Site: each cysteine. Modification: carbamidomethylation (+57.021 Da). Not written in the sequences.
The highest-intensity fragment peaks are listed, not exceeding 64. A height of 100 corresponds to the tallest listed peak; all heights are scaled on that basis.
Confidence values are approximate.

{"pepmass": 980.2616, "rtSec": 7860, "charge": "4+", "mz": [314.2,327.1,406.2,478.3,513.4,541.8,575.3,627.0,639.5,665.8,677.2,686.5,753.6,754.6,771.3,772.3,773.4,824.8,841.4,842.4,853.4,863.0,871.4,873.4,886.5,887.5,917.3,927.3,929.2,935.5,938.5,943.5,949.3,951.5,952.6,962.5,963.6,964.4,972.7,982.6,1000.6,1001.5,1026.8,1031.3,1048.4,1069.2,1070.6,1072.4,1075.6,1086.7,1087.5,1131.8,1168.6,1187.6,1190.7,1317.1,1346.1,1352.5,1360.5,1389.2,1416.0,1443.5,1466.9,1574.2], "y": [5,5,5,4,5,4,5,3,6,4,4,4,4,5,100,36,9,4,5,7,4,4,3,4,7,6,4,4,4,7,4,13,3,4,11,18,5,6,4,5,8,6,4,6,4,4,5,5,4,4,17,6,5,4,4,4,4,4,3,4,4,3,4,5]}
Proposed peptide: TVLTNSGVLYITDDGKHIIQGPMYDVSGTAPVNVTNK, probability 90%
Chemical formula: C172H277N45O57S
Calculated mass: 3916.9881 Da
Precursor error: +7.5 ppm
Backbone bonds with an ion: 7 of 36
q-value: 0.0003
Protein match: Thiol:disulfide interchange protein DsbC (dsbC, P0AEG7)
Protein's organism: Escherichia coli
Neutral mass: 3917.017 Da
Residues whose order the peaks leave open: T1-L3, T4-V26, P31-V32, N33-K37
Assignments: 575.3 (y5), 771.3 (y7), 842.4 (y8), 943.5 (y9), 1000.6 (y10), 1087.5 (y11), 314.2 (b3), 982.6 (y10-H2O), 1070.6 (y11-NH3), 772.3 (y7 M+1), 1001.5 (y10 M+1)

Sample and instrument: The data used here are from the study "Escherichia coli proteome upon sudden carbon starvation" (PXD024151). The sample is from Escherichia coli. Recorded for this sample: material: cells. Enzyme: trypsin. Fragmentation by CID; spectra measured on LTQ Orbitrap Elite. Fragment m/z values are accurate only to about 0.5.